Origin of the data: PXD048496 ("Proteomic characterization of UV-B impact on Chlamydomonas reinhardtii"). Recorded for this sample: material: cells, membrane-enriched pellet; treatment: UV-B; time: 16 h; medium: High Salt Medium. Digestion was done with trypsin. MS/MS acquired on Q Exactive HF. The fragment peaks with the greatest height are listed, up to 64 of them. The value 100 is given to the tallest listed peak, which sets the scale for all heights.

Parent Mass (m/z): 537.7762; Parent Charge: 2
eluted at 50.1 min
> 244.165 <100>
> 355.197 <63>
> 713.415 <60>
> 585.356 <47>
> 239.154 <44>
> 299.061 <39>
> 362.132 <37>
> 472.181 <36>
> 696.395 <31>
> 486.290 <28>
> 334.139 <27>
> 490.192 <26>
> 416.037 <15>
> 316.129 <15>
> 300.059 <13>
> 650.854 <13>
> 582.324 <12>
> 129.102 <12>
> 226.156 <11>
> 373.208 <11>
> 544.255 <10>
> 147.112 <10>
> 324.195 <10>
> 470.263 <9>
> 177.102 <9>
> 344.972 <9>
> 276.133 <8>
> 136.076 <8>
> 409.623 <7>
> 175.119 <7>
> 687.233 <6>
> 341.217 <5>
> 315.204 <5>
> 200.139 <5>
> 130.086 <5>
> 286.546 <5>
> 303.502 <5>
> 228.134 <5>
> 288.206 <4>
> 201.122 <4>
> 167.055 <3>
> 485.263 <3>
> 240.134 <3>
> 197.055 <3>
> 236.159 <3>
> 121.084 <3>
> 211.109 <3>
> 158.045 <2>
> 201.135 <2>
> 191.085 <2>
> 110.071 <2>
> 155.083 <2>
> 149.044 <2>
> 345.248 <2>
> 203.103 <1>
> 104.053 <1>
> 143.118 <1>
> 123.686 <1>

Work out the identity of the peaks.
y2	244.165
y3-H2O	355.197
y6	713.415
y5	585.356
b3	362.132
b4-H2O	472.181
y6-NH3	696.395
y4	486.290
a3	334.139
b4	490.192
y1-H2O	129.102
y2-H2O	226.156
y3	373.208
y1	147.112
int QVLE	470.263
int FQ	276.133
int QVL	341.217
int QV-CO	200.139
y1-NH3	130.086
int QV	228.134
b2-H2O	197.055
b1	158.045

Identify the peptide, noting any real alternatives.
(+27.99)-EGFQVLEPK (90%)

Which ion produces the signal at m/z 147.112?
The m/z 147.112 peak is y1, meaning the last residue (K), charge 1+.